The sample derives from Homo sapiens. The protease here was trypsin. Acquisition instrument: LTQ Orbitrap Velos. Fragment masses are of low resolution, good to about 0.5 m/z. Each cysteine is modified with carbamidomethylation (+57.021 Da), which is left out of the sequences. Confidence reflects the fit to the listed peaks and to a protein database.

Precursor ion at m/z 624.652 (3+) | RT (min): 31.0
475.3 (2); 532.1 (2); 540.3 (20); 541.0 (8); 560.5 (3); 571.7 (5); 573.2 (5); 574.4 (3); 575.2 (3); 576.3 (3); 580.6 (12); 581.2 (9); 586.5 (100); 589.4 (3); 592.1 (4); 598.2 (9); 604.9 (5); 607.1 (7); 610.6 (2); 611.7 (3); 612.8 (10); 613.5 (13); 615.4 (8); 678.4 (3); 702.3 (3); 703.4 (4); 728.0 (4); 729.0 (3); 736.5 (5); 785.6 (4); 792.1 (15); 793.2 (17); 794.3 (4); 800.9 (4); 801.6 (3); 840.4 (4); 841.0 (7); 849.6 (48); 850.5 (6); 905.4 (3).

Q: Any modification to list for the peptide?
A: No, none.

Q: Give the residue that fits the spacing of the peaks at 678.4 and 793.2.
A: They sit 114.8 apart, and that matches aspartate (D) (residue mass 115.0).

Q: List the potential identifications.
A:
1) DRENYDRGYSSLLKR (very strong)

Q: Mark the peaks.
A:
m/z 540.3: y9^2
m/z 586.5: y14^3
m/z 598.2: y10^2
m/z 678.4: b5
m/z 703.4: y6
m/z 736.5: y12^2
m/z 792.1: y13-H2O^2
m/z 793.2: b6
m/z 794.3: b6+i
m/z 800.9: y13^2
m/z 849.6: b14^2

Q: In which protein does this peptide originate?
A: Probable ATP-dependent RNA helicase DDX5 (DDX5, P17844), residues 510 to 524.

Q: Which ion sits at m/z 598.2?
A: m/z 598.2 represents y10^2, namely the last 10 residues (DRGYSSLLKR), charge 2+.

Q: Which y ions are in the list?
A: y6, y9, y10, y12, y13 and y14.

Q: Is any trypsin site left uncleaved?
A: The chain stayed uncut after R2, R7 and K14, which makes 3.